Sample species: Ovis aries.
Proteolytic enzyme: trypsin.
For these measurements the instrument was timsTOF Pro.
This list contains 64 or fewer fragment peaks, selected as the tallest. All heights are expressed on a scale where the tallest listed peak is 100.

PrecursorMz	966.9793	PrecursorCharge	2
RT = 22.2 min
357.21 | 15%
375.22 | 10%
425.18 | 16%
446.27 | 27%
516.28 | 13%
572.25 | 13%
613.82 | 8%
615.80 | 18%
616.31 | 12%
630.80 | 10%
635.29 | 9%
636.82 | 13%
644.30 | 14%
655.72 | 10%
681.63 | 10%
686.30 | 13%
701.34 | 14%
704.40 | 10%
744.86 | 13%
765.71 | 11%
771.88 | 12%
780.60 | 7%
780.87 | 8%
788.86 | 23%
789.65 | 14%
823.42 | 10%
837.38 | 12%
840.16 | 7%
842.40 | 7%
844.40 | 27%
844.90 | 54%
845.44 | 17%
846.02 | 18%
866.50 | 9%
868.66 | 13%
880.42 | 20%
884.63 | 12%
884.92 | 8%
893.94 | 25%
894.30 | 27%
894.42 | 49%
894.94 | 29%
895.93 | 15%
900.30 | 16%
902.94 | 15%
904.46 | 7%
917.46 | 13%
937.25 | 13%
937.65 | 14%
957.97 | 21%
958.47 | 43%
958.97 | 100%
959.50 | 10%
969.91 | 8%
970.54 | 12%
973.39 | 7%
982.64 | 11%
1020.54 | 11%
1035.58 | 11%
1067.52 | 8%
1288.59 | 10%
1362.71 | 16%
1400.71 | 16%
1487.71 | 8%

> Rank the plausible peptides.
[Acetyl]-SSAHFNRGPAYGLSAEVK
Probability: 0.99

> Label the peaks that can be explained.
y3-H2O 357.21
y3 375.22
b4 425.18
y4 446.27
y5-NH3 516.28
b5 572.25
b11(2+) 615.80
b12-H2O(2+) 635.29
b12(2+) 644.30
b6 686.30
y15(2+) 823.42
b7 842.40
b16(2+) 844.40
b16(2+) 13C 844.90
b17-H2O(2+) 884.92
b17(2+) 893.94
precursor-H2O(2+) 957.97
precursor-NH3(2+) 958.47
b10 1067.52
b13 1400.71
b14 1487.71

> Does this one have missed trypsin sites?
1 altogether: after R7.

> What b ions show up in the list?
b4, b5, b6, b7, b10, b11, b12, b13, b14, b16 and b17.

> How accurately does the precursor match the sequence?
Theory gives m/z 966.9818; the error is then -2.5 ppm.